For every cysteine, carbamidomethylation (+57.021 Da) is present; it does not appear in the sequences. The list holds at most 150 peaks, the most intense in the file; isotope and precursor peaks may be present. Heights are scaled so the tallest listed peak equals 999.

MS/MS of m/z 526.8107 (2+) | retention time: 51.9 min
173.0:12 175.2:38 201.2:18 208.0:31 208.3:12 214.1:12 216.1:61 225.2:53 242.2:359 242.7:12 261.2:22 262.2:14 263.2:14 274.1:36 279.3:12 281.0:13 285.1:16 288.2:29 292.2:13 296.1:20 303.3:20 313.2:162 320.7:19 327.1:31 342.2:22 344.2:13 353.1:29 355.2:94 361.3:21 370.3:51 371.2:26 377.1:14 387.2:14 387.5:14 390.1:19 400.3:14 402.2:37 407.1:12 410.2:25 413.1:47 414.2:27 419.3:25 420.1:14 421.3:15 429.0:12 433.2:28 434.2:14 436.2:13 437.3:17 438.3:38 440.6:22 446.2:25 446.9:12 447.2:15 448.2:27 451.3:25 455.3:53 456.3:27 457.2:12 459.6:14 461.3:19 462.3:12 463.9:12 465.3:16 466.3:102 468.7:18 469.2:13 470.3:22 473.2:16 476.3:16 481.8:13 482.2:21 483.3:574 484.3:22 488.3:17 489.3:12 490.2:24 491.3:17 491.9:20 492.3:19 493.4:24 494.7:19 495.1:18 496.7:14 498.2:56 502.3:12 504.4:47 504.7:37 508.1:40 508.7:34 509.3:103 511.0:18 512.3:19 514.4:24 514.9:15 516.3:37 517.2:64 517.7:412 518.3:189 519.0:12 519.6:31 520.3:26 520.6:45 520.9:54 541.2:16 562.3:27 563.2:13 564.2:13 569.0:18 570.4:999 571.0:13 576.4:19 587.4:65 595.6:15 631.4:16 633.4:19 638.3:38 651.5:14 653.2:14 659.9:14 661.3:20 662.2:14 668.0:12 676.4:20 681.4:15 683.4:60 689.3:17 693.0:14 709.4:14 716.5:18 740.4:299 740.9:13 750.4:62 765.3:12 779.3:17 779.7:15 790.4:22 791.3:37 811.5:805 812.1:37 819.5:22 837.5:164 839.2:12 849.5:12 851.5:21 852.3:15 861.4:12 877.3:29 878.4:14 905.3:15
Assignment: LQAGLPAGAVR 99%
PTMs: none
Calculated monoisotopic mass: 1051.6138 Da
Backbone bonds with an ion: 6 of 10
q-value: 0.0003
Protein match: Aminotransferase class V domain-containing protein (AB1Y20_001122, A0AB34KAI8)
Position in protein: 333-343
Species: Prymnesium parvum
Stretches of unproven order: L1-Q2, P6-A7, G8-V10
Peak assignments:
* 175.2 = y1
* 225.2 = b2-NH3
* 242.2 = b2
* 296.1 = b3-NH3
* 313.2 = b3
* 370.3 = b4
* 402.2 = y4
* 466.3 = b5-NH3
* 483.3 = b5
* 484.3 = b5+i
* 517.7 = precursor-H2O^2
* 562.3 = b6-H2O
* 563.2 = b6-H2O+i
* 570.4 = y6
* 683.4 = y7
* 740.4 = y8
* 811.5 = y9

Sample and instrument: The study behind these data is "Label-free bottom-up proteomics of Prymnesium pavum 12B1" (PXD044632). The sample analysed here came from Prymnesium parvum. Proteins were cut into peptides with trypsin. Acquisition details: instrument Orbitrap Fusion, fragmentation CID. The fragment scans are low resolution (about ±0.5 m/z).